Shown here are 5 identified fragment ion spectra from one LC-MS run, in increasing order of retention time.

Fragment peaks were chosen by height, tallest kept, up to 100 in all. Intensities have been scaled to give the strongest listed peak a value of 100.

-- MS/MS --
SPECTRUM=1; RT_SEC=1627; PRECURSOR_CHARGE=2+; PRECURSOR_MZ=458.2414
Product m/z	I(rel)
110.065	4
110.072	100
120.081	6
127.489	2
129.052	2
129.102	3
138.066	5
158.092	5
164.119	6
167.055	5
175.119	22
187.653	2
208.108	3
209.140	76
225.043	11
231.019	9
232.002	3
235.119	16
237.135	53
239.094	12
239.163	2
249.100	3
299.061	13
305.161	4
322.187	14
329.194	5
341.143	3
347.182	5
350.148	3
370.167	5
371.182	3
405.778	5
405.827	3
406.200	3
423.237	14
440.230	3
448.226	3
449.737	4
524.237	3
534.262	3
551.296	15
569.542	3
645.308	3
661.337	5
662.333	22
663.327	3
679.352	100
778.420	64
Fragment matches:
ion	m/z
y1 +R	175.119
y2 +F	322.187
y3 +T	423.237
y4 +Q	551.296
y5 +Q	679.352
y6 +V	778.420
b2 +HV	237.135
y1-NH3	158.092
y2-NH3	305.161
y4-NH3	534.262
y5-H2O	661.337
b3-H2O	347.182
a2	209.140
Imm-H	110.072
Imm-F	120.081
Sequence: HVQQTFR [secure, 99%]
Calculated mass: 914.4722 Da | Explained intensity: 74%

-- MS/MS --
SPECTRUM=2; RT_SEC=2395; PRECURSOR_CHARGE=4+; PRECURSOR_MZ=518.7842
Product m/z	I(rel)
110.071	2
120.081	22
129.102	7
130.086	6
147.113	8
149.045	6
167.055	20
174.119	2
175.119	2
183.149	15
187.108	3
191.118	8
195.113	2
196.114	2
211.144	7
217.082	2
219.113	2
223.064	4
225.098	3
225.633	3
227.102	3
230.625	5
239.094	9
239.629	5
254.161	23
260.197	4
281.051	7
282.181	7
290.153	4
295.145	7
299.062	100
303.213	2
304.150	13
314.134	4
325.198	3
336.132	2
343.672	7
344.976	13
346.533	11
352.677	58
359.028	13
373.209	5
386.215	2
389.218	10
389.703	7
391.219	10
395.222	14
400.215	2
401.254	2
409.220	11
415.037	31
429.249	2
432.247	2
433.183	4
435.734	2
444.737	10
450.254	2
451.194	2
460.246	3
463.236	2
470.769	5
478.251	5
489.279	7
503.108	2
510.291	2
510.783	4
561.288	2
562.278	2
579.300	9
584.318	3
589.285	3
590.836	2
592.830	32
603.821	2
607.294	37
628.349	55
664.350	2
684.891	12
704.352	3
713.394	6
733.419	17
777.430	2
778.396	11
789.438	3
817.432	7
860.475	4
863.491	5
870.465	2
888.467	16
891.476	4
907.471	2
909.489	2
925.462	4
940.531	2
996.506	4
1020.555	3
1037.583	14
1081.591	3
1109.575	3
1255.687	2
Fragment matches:
ion	m/z
y1 +K	147.113
y2 +I	260.197
y8	713.394
y10 +AR	940.531
y10++	470.769
y11 +P	1037.583
y11+++	346.533
y12++ +F	592.830
y13 +A	1255.687
y13++	628.349
y14++ +L	684.891
y15++ +P	733.419
y15+++	489.279
b2 +RP	254.161
b3 +H	391.219
b3++	196.114
b4 +S	478.251
b4++	239.629
b5 +E	607.294
b5++	304.150
b6 +P	704.352
b6++	352.677
b7 +L	817.432
b7++	409.220
b8 +A	888.467
b8++	444.737
y1-H2O	129.102
y1-NH3	130.086
y11-NH3	1020.555
y11-NH3++	510.783
y12-NH3++	584.318
b3-H2O	373.209
b3-H2O++	187.108
b4-H2O	460.246
b4-H2O++	230.625
b5-H2O	589.285
b5-H2O++	295.145
b6-H2O++	343.672
b7-H2O++	400.215
b8-H2O	870.465
b8-H2O++	435.734
a4	450.254
a5	579.300
a7	789.438
a8	860.475
int(PL-CO)	183.149
int(AF-CO)	191.118
int(PL)	211.144
int(SE)	217.082
int(AF)	219.113
int(HS)	225.098
int(EP)	227.102
int(PLA)	282.181
int(SEP)	314.134
int(PAR)	325.198
int(PLAF)	429.249
int(PHSE)	451.194
Imm-H	110.071
Imm-F	120.081
Sequence: RPHSEPLAFPARPGGAGNIK [secure, 99%]
Calculated mass: 2071.1075 Da | Explained intensity: 63%

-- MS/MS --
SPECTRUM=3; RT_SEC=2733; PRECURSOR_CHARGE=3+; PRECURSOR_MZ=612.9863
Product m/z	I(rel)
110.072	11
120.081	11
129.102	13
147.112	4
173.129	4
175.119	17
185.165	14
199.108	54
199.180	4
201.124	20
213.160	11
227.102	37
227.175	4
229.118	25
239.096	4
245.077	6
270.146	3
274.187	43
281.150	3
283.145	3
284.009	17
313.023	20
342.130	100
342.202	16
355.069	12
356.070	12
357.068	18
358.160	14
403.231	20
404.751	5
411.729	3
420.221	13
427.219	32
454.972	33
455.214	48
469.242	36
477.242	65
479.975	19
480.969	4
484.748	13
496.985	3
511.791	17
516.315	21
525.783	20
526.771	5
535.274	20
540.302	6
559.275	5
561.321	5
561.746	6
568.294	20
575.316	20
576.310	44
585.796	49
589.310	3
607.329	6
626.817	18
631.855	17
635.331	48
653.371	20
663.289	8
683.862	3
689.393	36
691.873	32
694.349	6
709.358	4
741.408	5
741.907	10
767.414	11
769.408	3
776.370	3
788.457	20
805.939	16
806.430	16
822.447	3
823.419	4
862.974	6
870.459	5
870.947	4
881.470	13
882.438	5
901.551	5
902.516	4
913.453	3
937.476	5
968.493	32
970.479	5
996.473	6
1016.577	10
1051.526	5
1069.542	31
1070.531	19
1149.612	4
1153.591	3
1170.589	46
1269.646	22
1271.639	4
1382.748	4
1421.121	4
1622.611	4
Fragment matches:
ion	m/z
y1 +R	175.119
y2 +V	274.187
y3 +E	403.231
y4 +I	516.315
y5 +H	653.371
y6 +N	767.414
y7 +N	881.470
y8 +S	968.493
y8++	484.748
y9 +T	1069.542
y9++	535.274
y10 +T	1170.589
y10++	585.796
y11 +V	1269.646
y11++	635.331
y12 +I	1382.748
y12++	691.873
y14++ +DI	805.939
y15++ +E	870.459
b2 +PE	227.102
b3 +D	342.130
b4 +I	455.214
b5 +I	568.294
b10	1070.531
y9-H2O	1051.526
y11-NH3++	626.817
b13-NH3++	709.358
a2	199.108
a4	427.219
a5	540.302
int(VT-CO)	173.129
int(IV-CO)	185.165
int(II-CO)	199.180
int(VT)	201.124
int(IV)	213.160
int(II)	227.175
int(DI)	229.118
int(ED)	245.077
int(DII)	342.202
int(EDI)	358.160
Imm-H	110.072
Sequence: PEDIIVTTSNNHIEVR [secure, 99%]
Calculated mass: 1835.9377 Da | Explained intensity: 59%

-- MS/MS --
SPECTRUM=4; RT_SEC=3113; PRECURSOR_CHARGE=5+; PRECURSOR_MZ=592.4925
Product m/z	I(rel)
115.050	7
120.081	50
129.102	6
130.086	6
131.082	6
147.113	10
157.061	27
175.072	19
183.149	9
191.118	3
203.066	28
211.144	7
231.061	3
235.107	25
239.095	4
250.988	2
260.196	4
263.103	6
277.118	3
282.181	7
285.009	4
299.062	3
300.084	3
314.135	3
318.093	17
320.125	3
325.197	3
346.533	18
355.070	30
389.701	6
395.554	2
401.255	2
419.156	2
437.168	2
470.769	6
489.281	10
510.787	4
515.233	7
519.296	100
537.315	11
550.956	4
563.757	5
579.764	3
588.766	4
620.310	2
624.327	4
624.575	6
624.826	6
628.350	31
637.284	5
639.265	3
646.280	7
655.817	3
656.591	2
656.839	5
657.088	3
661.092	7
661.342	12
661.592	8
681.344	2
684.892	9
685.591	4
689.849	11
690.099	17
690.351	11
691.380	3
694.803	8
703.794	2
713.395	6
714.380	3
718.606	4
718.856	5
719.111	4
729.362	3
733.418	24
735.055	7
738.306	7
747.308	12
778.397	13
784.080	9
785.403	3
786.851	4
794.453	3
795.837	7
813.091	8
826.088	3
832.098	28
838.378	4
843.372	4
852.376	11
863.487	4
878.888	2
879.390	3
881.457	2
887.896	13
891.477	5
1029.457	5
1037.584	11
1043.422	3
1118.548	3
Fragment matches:
ion	m/z
y1 +K	147.113
y2 +I	260.196
y8	713.395
y10++ +AR	470.769
y11 +P	1037.584
y11++	519.296
y11+++	346.533
y12+++ +F	395.554
y13++ +A	628.350
y14++ +L	684.892
y15++ +P	733.418
y15+++	489.281
y20+++	691.380
y21+++ +M	735.055
y22+++ +F	784.080
y23+++ +S	813.091
y24+++ +G	832.098
b2 +SD	203.066
b3 +D	318.093
b9	1043.422
b11++ +PH	639.265
b13++ +SE	747.308
b14++ +P	795.837
b15++ +L	852.376
b16++ +A	887.896
y1-H2O	129.102
y1-NH3	130.086
y11-NH3++	510.787
b3-H2O	300.084
b13-H2O++	738.306
b15-H2O++	843.372
b16-H2O++	878.888
b16-NH3++	879.390
a2	175.072
int(GG)	115.050
int(PL-CO)	183.149
int(PL)	211.144
int(DD)	231.061
int(SF)	235.107
int(DF)	263.103
int(PLA)	282.181
int(SEP)	314.135
int(DFG)	320.125
int(PAR)	325.197
Imm-F	120.081
Sequence: SDDFGSFMRPHSEPLAFPARPGGAGNIK [secure, 99%]
Calculated mass: 2957.4243 Da | Explained intensity: 63%

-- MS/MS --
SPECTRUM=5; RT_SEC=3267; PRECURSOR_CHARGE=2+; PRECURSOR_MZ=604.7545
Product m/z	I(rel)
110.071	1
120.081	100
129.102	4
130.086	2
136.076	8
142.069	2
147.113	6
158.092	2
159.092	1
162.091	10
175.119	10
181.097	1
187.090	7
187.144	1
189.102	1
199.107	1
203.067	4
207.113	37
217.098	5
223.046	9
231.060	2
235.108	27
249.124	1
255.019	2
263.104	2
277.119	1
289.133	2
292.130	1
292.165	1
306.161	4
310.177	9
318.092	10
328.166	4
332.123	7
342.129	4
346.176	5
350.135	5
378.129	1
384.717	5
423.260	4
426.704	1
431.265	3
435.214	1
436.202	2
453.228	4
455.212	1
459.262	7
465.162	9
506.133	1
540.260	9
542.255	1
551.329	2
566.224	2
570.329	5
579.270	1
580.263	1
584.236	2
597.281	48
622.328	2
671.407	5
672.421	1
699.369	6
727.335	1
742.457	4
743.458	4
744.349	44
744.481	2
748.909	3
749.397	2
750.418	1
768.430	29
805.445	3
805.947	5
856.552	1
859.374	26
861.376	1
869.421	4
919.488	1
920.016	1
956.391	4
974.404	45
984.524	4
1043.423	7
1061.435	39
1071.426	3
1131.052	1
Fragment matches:
ion	m/z
y1 +R	175.119
y2 +M	306.161
y3 +F	453.228
y4 +S	540.260
y5 +G	597.281
y6 +F	744.349
y7 +D	859.374
y8 +D	974.404
y9 +S	1061.435
b2 +FS	235.108
b3 +D	350.135
b4 +D	465.162
y1-NH3	158.092
y2-NH3	289.133
y3-H2O	435.214
y3-NH3	436.202
y5-H2O	579.270
y8-H2O	956.391
y9-H2O	1043.423
b2-H2O	217.098
b3-H2O	332.123
a2	207.113
int(SD)	203.067
int(DD)	231.060
int(DF)	263.104
int(FGS)	292.130
int(SDD)	318.092
int(DDF)	378.129
Imm-F	120.081
Sequence: FSDDFGSFMR [secure, 99%]
Calculated mass: 1207.4968 Da | Explained intensity: 69%

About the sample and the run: The sample was sourced from Homo sapiens. Method used for fragmentation: HCD.